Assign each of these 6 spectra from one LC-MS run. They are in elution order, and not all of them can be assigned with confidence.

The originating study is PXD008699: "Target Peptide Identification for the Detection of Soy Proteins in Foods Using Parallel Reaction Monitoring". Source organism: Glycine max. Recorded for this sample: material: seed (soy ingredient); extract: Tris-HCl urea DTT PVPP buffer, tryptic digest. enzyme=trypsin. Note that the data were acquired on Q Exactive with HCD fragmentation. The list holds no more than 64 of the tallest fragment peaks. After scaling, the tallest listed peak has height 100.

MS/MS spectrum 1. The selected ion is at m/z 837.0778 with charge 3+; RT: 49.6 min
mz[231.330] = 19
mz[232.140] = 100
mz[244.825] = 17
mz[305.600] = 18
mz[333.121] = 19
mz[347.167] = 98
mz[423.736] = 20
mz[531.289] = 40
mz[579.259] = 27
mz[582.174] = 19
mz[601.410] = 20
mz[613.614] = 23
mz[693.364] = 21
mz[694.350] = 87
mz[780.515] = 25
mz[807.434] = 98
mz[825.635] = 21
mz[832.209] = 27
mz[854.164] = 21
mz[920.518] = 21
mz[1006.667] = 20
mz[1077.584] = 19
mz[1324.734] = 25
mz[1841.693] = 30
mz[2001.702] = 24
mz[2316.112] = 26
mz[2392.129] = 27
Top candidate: NAM(ox)FVPHYNLNANSIIYALN(deam)GR (0.90)
Calculated monoisotopic mass: 2508.2220 Da | Backbone bonds with an ion: 8 of 21
Peaks accounted for:
mz[231.330] = 19 ?
mz[232.140] = 100 y2
mz[244.825] = 17 ?
mz[305.600] = 18 ?
mz[333.121] = 19 b3
mz[347.167] = 98 y3
mz[423.736] = 20 ?
mz[531.289] = 40 y5
mz[579.259] = 27 b5
mz[582.174] = 19 ?
mz[601.410] = 20 ?
mz[613.614] = 23 ?
mz[693.364] = 21 ?
mz[694.350] = 87 y6
mz[780.515] = 25 ?
mz[807.434] = 98 y7
mz[825.635] = 21 ?
mz[832.209] = 27 ?
mz[854.164] = 21 ?
mz[920.518] = 21 y8
mz[1006.667] = 20 ?
mz[1077.584] = 19 ?
mz[1324.734] = 25 ?
mz[1841.693] = 30 ?
mz[2001.702] = 24 ?
mz[2316.112] = 26 ?
mz[2392.129] = 27 ?

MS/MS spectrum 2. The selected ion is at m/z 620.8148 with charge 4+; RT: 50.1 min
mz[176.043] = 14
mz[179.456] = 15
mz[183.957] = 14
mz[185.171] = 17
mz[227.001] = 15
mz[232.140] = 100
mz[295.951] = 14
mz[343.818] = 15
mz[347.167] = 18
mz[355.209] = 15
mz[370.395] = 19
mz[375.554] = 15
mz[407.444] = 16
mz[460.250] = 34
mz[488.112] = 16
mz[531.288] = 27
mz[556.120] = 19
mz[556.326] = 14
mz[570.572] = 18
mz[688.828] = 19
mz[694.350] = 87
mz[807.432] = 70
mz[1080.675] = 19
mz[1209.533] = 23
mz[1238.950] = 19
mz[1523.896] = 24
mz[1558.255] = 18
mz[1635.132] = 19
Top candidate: NAMFVPHYTLNANSIIYALN(deam)GR (0.90)
Calculated monoisotopic mass: 2479.2318 Da | Backbone bonds with an ion: 6 of 21
Peaks accounted for:
mz[176.043] = 14 ?
mz[179.456] = 15 ?
mz[183.957] = 14 ?
mz[185.171] = 17 ?
mz[227.001] = 15 ?
mz[232.140] = 100 y2
mz[295.951] = 14 ?
mz[343.818] = 15 ?
mz[347.167] = 18 y3
mz[355.209] = 15 ?
mz[370.395] = 19 ?
mz[375.554] = 15 ?
mz[407.444] = 16 ?
mz[460.250] = 34 y4
mz[488.112] = 16 ?
mz[531.288] = 27 y5
mz[556.120] = 19 ?
mz[556.326] = 14 ?
mz[570.572] = 18 ?
mz[688.828] = 19 ?
mz[694.350] = 87 y6
mz[807.432] = 70 y7
mz[1080.675] = 19 ?
mz[1209.533] = 23 ?
mz[1238.950] = 19 ?
mz[1523.896] = 24 ?
mz[1558.255] = 18 ?
mz[1635.132] = 19 ?

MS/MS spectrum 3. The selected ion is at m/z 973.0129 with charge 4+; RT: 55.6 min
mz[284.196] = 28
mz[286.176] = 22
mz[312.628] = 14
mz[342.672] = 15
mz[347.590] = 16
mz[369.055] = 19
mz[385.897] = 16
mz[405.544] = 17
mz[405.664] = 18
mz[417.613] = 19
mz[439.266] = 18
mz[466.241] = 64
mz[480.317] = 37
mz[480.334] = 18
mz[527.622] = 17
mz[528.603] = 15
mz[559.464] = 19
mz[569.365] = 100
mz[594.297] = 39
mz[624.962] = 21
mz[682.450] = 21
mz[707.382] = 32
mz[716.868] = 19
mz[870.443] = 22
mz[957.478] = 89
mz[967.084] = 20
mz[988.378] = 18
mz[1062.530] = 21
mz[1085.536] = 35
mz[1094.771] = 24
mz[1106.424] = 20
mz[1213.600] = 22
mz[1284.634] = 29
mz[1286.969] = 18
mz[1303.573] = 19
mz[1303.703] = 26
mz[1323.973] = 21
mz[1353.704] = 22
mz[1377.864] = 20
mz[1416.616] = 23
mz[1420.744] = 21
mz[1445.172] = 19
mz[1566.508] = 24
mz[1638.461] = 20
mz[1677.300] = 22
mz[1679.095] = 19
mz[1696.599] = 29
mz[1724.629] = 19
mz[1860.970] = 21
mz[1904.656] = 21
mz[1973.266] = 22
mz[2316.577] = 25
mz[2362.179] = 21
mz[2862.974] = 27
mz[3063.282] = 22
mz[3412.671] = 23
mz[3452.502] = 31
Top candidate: (cam)-LITLAIPVNKPGRFESFFLSSTEAQQSYLQGFSR (0.40) / another sequence or form (0.60)
Peaks accounted for:
mz[284.196] = 28 b2
mz[286.176] = 22 int. TLA
mz[312.628] = 14 ?
mz[342.672] = 15 ?
mz[347.590] = 16 ?
mz[369.055] = 19 ?
mz[385.897] = 16 ?
mz[405.544] = 17 ?
mz[405.664] = 18 ?
mz[417.613] = 19 ?
mz[439.266] = 18 int. PVNK
mz[466.241] = 64 y4
mz[480.317] = 37 b4-H2O
mz[480.334] = 18 ?
mz[527.622] = 17 ?
mz[528.603] = 15 ?
mz[559.464] = 19 ?
mz[569.365] = 100 b5
mz[594.297] = 39 y5
mz[624.962] = 21 ?
mz[682.450] = 21 b6
mz[707.382] = 32 y6
mz[716.868] = 19 ?
mz[870.443] = 22 y7
mz[957.478] = 89 y8
mz[967.084] = 20 ?
mz[988.378] = 18 ?
mz[1062.530] = 21 ?
mz[1085.536] = 35 y9
mz[1094.771] = 24 ?
mz[1106.424] = 20 ?
mz[1213.600] = 22 y10
mz[1284.634] = 29 y11
mz[1286.969] = 18 ?
mz[1303.573] = 19 ?
mz[1303.703] = 26 ?
mz[1323.973] = 21 ?
mz[1353.704] = 22 ?
mz[1377.864] = 20 ?
mz[1416.616] = 23 ?
mz[1420.744] = 21 ?
mz[1445.172] = 19 ?
mz[1566.508] = 24 ?
mz[1638.461] = 20 ?
mz[1677.300] = 22 ?
mz[1679.095] = 19 ?
mz[1696.599] = 29 ?
mz[1724.629] = 19 ?
mz[1860.970] = 21 ?
mz[1904.656] = 21 ?
mz[1973.266] = 22 ?
mz[2316.577] = 25 ?
mz[2362.179] = 21 ?
mz[2862.974] = 27 ?
mz[3063.282] = 22 ?
mz[3412.671] = 23 ?
mz[3452.502] = 31 ?

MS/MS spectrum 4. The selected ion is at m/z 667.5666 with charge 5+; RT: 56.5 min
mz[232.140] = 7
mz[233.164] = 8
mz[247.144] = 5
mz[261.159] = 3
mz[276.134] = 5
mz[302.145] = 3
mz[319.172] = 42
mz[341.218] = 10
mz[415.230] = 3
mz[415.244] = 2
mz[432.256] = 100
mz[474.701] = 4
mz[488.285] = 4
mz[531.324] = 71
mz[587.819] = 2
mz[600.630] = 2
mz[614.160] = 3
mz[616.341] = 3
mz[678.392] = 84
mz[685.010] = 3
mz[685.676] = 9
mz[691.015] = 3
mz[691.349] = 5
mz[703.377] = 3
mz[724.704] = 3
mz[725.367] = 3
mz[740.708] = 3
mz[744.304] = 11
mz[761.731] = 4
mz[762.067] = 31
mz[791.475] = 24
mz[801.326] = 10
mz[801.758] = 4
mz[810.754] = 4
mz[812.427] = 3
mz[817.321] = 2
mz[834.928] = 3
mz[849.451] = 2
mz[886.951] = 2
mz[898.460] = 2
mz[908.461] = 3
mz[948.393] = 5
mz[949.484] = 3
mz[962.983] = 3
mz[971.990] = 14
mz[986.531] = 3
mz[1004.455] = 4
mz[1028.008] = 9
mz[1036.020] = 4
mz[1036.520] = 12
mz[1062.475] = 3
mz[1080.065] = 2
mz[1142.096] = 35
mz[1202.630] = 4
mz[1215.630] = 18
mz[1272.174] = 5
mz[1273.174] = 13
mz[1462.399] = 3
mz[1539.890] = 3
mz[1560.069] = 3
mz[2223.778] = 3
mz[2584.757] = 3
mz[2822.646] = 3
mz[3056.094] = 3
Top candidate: IVQFQSK(cam)PNTILLPHHADADFLLFVLSGR (0.60) / another sequence or form (0.40)
Peaks accounted for:
mz[232.140] = 7 y2
mz[233.164] = 8 int. FL-CO
mz[247.144] = 5 int. FV
mz[261.159] = 3 int. FL
mz[276.134] = 5 int. QF
mz[302.145] = 3 y3-NH3
mz[319.172] = 42 y3
mz[341.218] = 10 b3
mz[415.230] = 3 y4-NH3
mz[415.244] = 2 ?
mz[432.256] = 100 y4
mz[474.701] = 4 ?
mz[488.285] = 4 b4
mz[531.324] = 71 y5
mz[587.819] = 2 ?
mz[600.630] = 2 ?
mz[614.160] = 3 ?
mz[616.341] = 3 b5
mz[678.392] = 84 y6
mz[685.010] = 3 ?
mz[685.676] = 9 ?
mz[691.015] = 3 ?
mz[691.349] = 5 ?
mz[703.377] = 3 b6
mz[724.704] = 3 ?
mz[725.367] = 3 ?
mz[740.708] = 3 ?
mz[744.304] = 11 ?
mz[761.731] = 4 b20 3+
mz[762.067] = 31 ?
mz[791.475] = 24 y7
mz[801.326] = 10 ?
mz[801.758] = 4 ?
mz[810.754] = 4 b21 3+
mz[812.427] = 3 ?
mz[817.321] = 2 ?
mz[834.928] = 3 ?
mz[849.451] = 2 ?
mz[886.951] = 2 ?
mz[898.460] = 2 ?
mz[908.461] = 3 ?
mz[948.393] = 5 ?
mz[949.484] = 3 ?
mz[962.983] = 3 ?
mz[971.990] = 14 ?
mz[986.531] = 3 ?
mz[1004.455] = 4 ?
mz[1028.008] = 9 ?
mz[1036.020] = 4 ?
mz[1036.520] = 12 ?
mz[1062.475] = 3 ?
mz[1080.065] = 2 ?
mz[1142.096] = 35 b20 2+
mz[1202.630] = 4 ?
mz[1215.630] = 18 b21 2+
mz[1272.174] = 5 b22 2+
mz[1273.174] = 13 ?
mz[1462.399] = 3 ?
mz[1539.890] = 3 b13
mz[1560.069] = 3 ?
mz[2223.778] = 3 ?
mz[2584.757] = 3 ?
mz[2822.646] = 3 ?
mz[3056.094] = 3 ?

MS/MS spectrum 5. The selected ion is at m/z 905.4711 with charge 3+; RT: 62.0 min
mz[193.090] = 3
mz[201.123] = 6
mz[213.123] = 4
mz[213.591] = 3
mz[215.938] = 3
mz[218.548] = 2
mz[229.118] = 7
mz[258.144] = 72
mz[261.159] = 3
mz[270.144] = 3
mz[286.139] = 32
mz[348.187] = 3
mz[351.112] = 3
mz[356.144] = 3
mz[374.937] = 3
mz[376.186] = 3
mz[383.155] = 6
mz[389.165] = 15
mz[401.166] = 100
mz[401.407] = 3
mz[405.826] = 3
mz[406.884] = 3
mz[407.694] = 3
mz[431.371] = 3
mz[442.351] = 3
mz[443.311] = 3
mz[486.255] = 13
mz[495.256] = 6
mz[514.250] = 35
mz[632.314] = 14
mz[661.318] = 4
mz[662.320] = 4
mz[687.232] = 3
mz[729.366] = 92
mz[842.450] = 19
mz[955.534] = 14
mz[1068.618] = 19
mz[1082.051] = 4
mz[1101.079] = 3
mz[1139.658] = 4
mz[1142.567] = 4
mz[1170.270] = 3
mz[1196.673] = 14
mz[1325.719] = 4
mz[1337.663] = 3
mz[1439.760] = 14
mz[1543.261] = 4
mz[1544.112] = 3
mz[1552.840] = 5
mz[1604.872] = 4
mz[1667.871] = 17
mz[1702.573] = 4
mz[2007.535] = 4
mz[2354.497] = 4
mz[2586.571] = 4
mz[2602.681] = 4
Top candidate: (cam)-DLDIFLSSVDINEGALLLPHFNSK (0.70) / another sequence or form (0.30)
Peaks accounted for:
mz[193.090] = 3 ?
mz[201.123] = 6 int. LS
mz[213.123] = 4 ?
mz[213.591] = 3 ?
mz[215.938] = 3 ?
mz[218.548] = 2 ?
mz[229.118] = 7 int. LD
mz[258.144] = 72 a2
mz[261.159] = 3 int. IF
mz[270.144] = 3 ?
mz[286.139] = 32 b2
mz[348.187] = 3 y3
mz[351.112] = 3 ?
mz[356.144] = 3 ?
mz[374.937] = 3 ?
mz[376.186] = 3 int. DIF
mz[383.155] = 6 b3-H2O
mz[389.165] = 15 int. SSVD
mz[401.166] = 100 b3
mz[401.407] = 3 ?
mz[405.826] = 3 ?
mz[406.884] = 3 ?
mz[407.694] = 3 ?
mz[431.371] = 3 ?
mz[442.351] = 3 ?
mz[443.311] = 3 ?
mz[486.255] = 13 a4
mz[495.256] = 6 y4
mz[514.250] = 35 b4
mz[632.314] = 14 y5
mz[661.318] = 4 b5
mz[662.320] = 4 ?
mz[687.232] = 3 ?
mz[729.366] = 92 y6
mz[842.450] = 19 y7
mz[955.534] = 14 y8
mz[1068.618] = 19 y9
mz[1082.051] = 4 ?
mz[1101.079] = 3 y20 2+
mz[1139.658] = 4 y10
mz[1142.567] = 4 ?
mz[1170.270] = 3 ?
mz[1196.673] = 14 y11
mz[1325.719] = 4 y12
mz[1337.663] = 3 ?
mz[1439.760] = 14 y13
mz[1543.261] = 4 ?
mz[1544.112] = 3 ?
mz[1552.840] = 5 y14
mz[1604.872] = 4 ?
mz[1667.871] = 17 y15
mz[1702.573] = 4 ?
mz[2007.535] = 4 ?
mz[2354.497] = 4 ?
mz[2586.571] = 4 ?
mz[2602.681] = 4 ?

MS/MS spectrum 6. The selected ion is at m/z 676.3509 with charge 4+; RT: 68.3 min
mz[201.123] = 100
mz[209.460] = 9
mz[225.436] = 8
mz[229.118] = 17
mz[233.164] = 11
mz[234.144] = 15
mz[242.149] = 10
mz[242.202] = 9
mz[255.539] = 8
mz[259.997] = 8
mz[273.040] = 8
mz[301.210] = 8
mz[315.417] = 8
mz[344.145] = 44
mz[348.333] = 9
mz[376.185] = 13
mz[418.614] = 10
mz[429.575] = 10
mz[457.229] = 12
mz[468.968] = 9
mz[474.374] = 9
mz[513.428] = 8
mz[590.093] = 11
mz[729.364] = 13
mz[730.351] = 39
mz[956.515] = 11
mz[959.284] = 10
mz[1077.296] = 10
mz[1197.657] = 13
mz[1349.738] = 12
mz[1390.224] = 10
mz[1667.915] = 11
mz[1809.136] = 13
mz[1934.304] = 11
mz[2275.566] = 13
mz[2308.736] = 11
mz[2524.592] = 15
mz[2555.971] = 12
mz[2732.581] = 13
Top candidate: DLDIFLSIVDMNEGALLLPHFN(deam)SK (0.85) / another sequence or form (0.15)
Calculated monoisotopic mass: 2701.3673 Da | Backbone bonds with an ion: 7 of 23
Peaks accounted for:
mz[201.123] = 100 a2
mz[209.460] = 9 ?
mz[225.436] = 8 ?
mz[229.118] = 17 b2
mz[233.164] = 11 ?
mz[234.144] = 15 y2
mz[242.149] = 10 int. GAL
mz[242.202] = 9 ?
mz[255.539] = 8 ?
mz[259.997] = 8 ?
mz[273.040] = 8 ?
mz[301.210] = 8 ?
mz[315.417] = 8 ?
mz[344.145] = 44 b3
mz[348.333] = 9 ?
mz[376.185] = 13 int. DIF
mz[418.614] = 10 ?
mz[429.575] = 10 ?
mz[457.229] = 12 b4
mz[468.968] = 9 ?
mz[474.374] = 9 ?
mz[513.428] = 8 ?
mz[590.093] = 11 ?
mz[729.364] = 13 ?
mz[730.351] = 39 y6
mz[956.515] = 11 y8
mz[959.284] = 10 ?
mz[1077.296] = 10 ?
mz[1197.657] = 13 y11
mz[1349.738] = 12 ?
mz[1390.224] = 10 ?
mz[1667.915] = 11 ?
mz[1809.136] = 13 ?
mz[1934.304] = 11 ?
mz[2275.566] = 13 ?
mz[2308.736] = 11 ?
mz[2524.592] = 15 ?
mz[2555.971] = 12 ?
mz[2732.581] = 13 ?